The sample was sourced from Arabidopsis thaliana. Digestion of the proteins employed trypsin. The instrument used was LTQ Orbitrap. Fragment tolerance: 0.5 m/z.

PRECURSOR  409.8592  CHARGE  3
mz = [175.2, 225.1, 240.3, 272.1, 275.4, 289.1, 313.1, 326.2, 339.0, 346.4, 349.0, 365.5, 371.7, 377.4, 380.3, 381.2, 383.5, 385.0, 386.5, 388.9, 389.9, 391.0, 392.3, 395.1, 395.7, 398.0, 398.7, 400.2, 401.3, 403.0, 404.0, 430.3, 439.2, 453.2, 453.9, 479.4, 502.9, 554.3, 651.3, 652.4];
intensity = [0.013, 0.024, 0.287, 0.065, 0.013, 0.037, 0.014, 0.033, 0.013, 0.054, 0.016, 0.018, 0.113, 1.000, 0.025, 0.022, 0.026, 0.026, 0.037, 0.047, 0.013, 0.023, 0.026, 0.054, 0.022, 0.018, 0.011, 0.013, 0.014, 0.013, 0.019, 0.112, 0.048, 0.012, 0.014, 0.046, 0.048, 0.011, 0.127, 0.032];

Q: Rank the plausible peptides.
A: RRPS(+79.97)PDYTR (98%)

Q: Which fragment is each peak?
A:
prec-H3PO4+++: 377.4
b4-H3PO4++: 240.3
y5: 651.3
b6-H3PO4++: 346.4
b6++: 395.1
y3: 439.2
b4-H3PO4: 479.4
y5++: 326.2
y5 iso1: 652.4
b3-H2O: 392.3

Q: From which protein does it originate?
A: Serine/arginine-rich splicing factor RS31A (RS31A, Q9ZPX8), residues 190 to 198; it is shared, with other genes numbering 3.

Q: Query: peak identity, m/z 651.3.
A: What appears at m/z 651.3 is y5, namely the last 5 residues (PDYTR), charge 1+.

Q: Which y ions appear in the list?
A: y3 and y5.

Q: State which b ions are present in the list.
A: b6.